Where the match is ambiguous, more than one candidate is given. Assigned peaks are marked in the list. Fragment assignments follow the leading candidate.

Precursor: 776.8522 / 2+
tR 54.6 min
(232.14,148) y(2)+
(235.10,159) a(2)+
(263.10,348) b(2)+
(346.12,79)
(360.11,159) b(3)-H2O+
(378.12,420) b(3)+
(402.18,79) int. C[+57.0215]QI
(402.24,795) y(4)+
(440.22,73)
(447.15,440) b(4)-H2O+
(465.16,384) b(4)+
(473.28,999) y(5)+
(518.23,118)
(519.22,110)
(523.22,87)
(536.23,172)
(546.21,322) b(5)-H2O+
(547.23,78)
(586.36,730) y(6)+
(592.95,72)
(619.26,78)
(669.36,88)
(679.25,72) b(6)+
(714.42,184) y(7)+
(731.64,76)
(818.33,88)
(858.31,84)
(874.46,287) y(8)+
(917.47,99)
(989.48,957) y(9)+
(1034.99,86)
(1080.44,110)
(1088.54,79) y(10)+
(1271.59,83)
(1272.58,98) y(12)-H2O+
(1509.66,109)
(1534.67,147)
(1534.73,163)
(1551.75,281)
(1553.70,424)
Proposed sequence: DFDSVDC[+57.0215]QIAGLGR [99%]
Error: -5.7 ppm
Share of listed intensity explained: 71%
Bond coverage: 10 of 13
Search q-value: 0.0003
Cleavage: one end was not made by the enzyme
Stretches of unproven order: D1-F2, G11-L12, G13-R14

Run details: Peptides were generated by digestion with trypsin.